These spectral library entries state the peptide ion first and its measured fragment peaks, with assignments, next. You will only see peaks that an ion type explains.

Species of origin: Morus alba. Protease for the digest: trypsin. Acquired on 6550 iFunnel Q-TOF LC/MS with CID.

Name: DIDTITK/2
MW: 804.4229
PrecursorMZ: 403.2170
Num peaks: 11
84.0797 8 imm. K-NH3
86.0963 25 imm. L/I
87.0982 3 imm. L/I isotope
147.1099 13 y1
201.1224 100 a2
229.1155 20 b2
248.1593 11 y2
394.2194 16 prec-H2O++
445.1938 3 b4
462.2900 12 y4
577.3198 70 y5
Conf.: 95%